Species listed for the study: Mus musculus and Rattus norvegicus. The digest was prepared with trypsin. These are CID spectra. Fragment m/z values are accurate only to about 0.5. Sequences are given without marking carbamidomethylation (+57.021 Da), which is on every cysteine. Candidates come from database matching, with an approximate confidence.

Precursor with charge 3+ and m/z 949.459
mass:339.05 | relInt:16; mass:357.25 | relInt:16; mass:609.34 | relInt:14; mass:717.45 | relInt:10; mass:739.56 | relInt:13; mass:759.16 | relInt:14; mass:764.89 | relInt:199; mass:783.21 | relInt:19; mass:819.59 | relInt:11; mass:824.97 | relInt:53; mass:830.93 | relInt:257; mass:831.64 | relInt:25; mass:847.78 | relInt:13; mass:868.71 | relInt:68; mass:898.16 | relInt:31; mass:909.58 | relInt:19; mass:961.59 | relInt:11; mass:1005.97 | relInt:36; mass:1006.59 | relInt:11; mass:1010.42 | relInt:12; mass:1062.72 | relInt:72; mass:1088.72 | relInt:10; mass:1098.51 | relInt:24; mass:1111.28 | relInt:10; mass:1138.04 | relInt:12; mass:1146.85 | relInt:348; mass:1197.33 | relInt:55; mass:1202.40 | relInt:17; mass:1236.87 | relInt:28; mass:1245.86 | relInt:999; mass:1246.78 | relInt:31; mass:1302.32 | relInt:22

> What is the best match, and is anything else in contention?
ENIPTPALESTESSNTTIEDEDVKAR
Estimated confidence: 99%

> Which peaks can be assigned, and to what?
898.16 is y16++, 1005.97 is y18++, 1062.72 is y19++, 1098.51 is y20++, 1146.85 is y21++, 764.89 is y21+++, 1197.33 is y22++, 1245.86 is y23++, 830.93 is y23+++, 1302.32 is y24++, 868.71 is y24+++

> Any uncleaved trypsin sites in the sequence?
Missed sites: 1, after K24.

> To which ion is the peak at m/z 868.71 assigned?
m/z 868.71 represents y24+++, namely the last 24 residues (IPTPALESTESSNTTIEDEDVKAR), charge 3+.

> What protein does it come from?
Calcium/calmodulin-dependent protein kinase II, delta (Camk2d, F6RWZ9, Mus musculus), residues 12 to 37 (other genes whose proteins hold it: 1).